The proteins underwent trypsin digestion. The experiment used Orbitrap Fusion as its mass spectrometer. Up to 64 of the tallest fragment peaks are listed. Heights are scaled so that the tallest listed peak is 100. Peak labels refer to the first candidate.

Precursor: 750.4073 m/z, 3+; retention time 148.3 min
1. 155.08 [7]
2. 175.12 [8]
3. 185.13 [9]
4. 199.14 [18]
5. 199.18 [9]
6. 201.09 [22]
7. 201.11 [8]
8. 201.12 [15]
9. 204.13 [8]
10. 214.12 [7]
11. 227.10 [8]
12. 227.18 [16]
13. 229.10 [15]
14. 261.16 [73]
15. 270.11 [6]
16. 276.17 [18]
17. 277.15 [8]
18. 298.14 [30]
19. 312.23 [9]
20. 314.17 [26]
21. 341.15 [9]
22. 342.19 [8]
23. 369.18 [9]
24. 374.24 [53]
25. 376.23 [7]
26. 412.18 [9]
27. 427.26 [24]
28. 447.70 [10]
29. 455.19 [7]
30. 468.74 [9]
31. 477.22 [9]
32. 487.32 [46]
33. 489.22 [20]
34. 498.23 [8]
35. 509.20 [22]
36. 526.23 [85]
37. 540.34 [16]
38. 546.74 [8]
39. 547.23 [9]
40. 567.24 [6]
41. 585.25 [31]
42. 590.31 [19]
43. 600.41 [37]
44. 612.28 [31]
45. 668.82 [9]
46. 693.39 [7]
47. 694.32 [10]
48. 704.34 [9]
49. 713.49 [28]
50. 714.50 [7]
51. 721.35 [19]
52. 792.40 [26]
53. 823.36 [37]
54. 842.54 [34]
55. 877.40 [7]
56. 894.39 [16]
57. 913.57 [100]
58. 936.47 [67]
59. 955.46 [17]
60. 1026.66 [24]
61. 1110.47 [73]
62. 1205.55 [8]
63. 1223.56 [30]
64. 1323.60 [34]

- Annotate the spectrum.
  204.13 = y2, 261.16 = y3, 374.24 = y4, 487.32 = y5, 600.41 = y6, 713.49 = y7, 842.54 = y8, 913.57 = y9, 1026.66 = y10, 155.08 = b2, 341.15 = b4, 455.19 = b5, 526.23 = b6, 694.32 = b8, 823.36 = b9, 894.39 = b10, 1110.47 = b12, 1223.56 = b13, 509.20 = b6-NH3, 1205.55 = b13-H2O, 185.13 = internal-IA, 199.18 = internal-LI-CO, 201.09 = internal-AE, 227.18 = internal-LI, 298.14 = internal-PAE, 314.17 = internal-IAE, 369.18 = internal-APAE, 412.18 = internal-ENAP, 427.26 = internal-LIAE, 585.25 = internal-PAEATD

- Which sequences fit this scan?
  PGGENAPAEATDLIAELLLLGGK
P(correct): 99%

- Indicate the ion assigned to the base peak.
  The signal at m/z 913.57 corresponds to y9, namely the last 9 residues (AELLLLGGK), charge 1+.